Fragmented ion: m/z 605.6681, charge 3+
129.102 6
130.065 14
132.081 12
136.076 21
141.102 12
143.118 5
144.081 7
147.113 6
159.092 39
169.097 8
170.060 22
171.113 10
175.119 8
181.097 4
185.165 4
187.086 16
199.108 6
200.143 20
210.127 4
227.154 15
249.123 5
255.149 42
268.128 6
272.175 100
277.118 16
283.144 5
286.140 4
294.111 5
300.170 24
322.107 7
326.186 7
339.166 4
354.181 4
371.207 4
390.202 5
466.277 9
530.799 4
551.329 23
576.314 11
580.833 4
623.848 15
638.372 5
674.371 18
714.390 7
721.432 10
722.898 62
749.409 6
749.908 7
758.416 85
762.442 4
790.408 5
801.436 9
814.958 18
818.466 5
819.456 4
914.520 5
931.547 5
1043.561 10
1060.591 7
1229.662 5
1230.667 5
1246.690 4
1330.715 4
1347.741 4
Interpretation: WIAPTSVELYNLRPR
How sure: confident, 99%
Also possible: none in contention
Elemental formula: C84H131N23O22
Monoisotopic mass: 1813.9839 Da
Share of listed intensity explained: 65%
Backbone bonds with an ion: 10 of 14
From protein: NADH dehydrogenase [ubiquinone] 1 alpha subcomplex subunit 13 (ndufa13, A0A8P4K6F6)
Measured neutral mass: 1813.982 Da
Order not shown by the fragments: S6-V7, Y10-R13
Peak labels: 175.12 -> y1; 272.18 -> y2; 818.47 -> y6; 931.55 -> y7; 466.28 -> y7(2+); 1060.59 -> y8; 530.80 -> y8(2+); 1246.69 -> y10; 623.85 -> y10(2+); 1347.74 -> y11; 674.37 -> y11(2+); 722.90 -> y12(2+); 758.42 -> y13(2+); 814.96 -> y14(2+); 300.17 -> b2; 371.21 -> b3; 638.37 -> y5-NH3; 801.44 -> y6-NH3; 914.52 -> y7-NH3; 1043.56 -> y8-NH3; 1229.66 -> y10-NH3; 1330.72 -> y11-NH3; 714.39 -> y12-NH3(2+); 749.41 -> y13-H2O(2+); 749.91 -> y13-NH3(2+); 141.10 -> AP-CO internal; 169.10 -> AP internal; 171.11 -> PT-CO internal; 181.10 -> PT-H2O internal; 199.11 -> PT internal; 268.13 -> PTS-H2O internal; 286.14 -> PTS internal; 136.08 -> immonium Y; 159.09 -> immonium W; 1230.67 -> y10-NH3 isotope

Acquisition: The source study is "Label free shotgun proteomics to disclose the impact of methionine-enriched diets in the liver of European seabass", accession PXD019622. The sample originates from Dicentrarchus labrax. Conditions of this sample: material: liver; time: 85 days of feeding. The proteins had been digested by trypsin. Instrument of acquisition: Q Exactive.